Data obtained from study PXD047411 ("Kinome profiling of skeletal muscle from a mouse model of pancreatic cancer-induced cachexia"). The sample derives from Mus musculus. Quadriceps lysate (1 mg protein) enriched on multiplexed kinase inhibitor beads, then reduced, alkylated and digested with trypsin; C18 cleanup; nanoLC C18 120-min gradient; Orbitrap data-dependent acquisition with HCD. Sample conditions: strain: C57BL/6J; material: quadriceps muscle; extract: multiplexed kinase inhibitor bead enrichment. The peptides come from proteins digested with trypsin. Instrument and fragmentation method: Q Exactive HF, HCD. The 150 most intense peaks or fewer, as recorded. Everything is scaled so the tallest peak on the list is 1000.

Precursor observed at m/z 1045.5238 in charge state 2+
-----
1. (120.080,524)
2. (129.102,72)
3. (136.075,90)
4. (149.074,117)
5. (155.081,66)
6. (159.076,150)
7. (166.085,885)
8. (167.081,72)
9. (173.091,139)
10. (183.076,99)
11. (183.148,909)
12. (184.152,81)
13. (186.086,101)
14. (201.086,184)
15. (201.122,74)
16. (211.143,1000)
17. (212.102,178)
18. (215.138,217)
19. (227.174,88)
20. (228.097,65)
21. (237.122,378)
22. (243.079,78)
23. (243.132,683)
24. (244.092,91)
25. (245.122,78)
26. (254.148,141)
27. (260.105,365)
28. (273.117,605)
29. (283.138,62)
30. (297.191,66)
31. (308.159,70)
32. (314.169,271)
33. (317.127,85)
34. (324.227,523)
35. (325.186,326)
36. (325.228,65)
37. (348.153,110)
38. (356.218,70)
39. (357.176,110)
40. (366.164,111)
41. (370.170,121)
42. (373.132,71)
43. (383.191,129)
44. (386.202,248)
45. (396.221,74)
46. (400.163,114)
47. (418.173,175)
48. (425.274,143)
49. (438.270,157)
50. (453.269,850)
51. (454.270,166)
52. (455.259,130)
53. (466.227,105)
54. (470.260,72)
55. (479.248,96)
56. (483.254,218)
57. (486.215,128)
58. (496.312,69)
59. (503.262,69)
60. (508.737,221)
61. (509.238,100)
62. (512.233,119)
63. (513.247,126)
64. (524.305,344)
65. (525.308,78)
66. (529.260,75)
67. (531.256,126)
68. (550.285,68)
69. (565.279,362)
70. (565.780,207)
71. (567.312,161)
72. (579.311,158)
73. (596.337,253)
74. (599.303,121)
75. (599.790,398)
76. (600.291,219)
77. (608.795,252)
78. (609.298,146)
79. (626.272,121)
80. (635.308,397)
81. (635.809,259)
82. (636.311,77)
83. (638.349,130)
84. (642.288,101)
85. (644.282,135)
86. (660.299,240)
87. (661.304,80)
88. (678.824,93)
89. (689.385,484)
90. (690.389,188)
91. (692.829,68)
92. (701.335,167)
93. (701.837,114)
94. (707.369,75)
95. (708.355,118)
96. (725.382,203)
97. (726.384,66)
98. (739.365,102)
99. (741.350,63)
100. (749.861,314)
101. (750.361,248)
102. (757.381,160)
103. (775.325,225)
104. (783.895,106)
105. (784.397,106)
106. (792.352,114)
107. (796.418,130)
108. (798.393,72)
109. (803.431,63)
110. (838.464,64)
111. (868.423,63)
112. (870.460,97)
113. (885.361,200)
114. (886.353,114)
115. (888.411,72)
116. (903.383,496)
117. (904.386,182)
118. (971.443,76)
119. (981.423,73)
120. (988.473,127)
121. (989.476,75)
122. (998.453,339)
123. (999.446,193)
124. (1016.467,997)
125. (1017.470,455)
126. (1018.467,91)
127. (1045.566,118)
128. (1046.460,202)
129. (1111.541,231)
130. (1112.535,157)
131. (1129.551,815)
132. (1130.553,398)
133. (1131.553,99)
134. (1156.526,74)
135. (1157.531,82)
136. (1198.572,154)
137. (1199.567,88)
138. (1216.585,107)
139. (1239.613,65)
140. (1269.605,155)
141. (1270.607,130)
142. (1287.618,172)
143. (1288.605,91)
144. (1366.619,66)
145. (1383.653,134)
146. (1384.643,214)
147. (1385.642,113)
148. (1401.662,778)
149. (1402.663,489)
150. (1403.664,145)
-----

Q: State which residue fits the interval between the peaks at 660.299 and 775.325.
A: Observed difference: 115.026. Matching residue: aspartate (D). Residue mass: 115.027.

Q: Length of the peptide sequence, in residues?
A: Residues: 19.

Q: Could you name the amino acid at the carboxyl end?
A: Phenylalanine, symbol F.

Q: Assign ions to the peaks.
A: 120.080 (immonium F) | 166.085 (y1) | 237.122 (y2) | 243.079 (b2-NH3) | 260.105 (b2) | 273.117 (int. SAN) | 283.138 (int. ANP) | 314.169 (int. LEA) | 317.127 (b3) | 324.227 (int. PLL) | 325.186 (int. NPL) | 325.228 (int. PLL 13C) | 348.153 (y3-H2O) | 356.218 (int. LLE) | 357.176 (int. DQI) | 366.164 (y3) | 370.170 (int. SANP) | 373.132 (int. EDQ) | 386.202 (int. ISAN) | 396.221 (int. ANPL) | 400.163 (b4-H2O) | 418.173 (b4) | 438.270 (int. NPLL) | 453.269 (int. PLLE) | 454.270 (int. PLLE 13C) | 470.260 (int. DQII) | 479.248 (y4) | 486.215 (int. LEDQ) | 503.262 (a5) | 513.247 (b5-H2O) | 524.305 (int. PLLEA) | 525.308 (int. PLLEA 13C) | 531.256 (b5) | 642.288 (b6-H2O) | 660.299 (b6) | 661.304 (b6 13C) | 689.385 (y6) | 690.389 (y6 13C) | 775.325 (b7) | 803.431 (y7) | 886.353 (b8-NH3) | 903.383 (b8) | 904.386 (b8 13C) | 988.473 (a9) | 989.476 (a9 13C) | 998.453 (b9-H2O) | 1016.467 (b9) | 1017.470 (b9 13C) | 1018.467 (b9 13C2) | 1111.541 (b10-H2O) | 1112.535 (b10-H2O 13C) | 1129.551 (b10) | 1130.553 (b10 13C) | 1131.553 (b10 13C2) | 1198.572 (b11-H2O) | 1199.567 (b11-H2O 13C) | 1216.585 (b11) | 1269.605 (b12-H2O) | 1270.607 (b12-H2O 13C) | 1287.618 (b12) | 1383.653 (b13-H2O) | 1384.643 (b13-NH3) | 1385.642 (b13-NH3 13C) | 1401.662 (b13) | 1402.663 (b13 13C) | 1403.664 (b13 13C2)

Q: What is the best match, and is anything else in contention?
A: MQGTLEDQIISANPLLEAF
Confidence in the match: 99%
Lower-ranked matches: -

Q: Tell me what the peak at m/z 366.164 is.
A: The peak at m/z 366.164 is y3: the last 3 residues (EAF), charge 1+.

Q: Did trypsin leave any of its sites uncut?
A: Zero.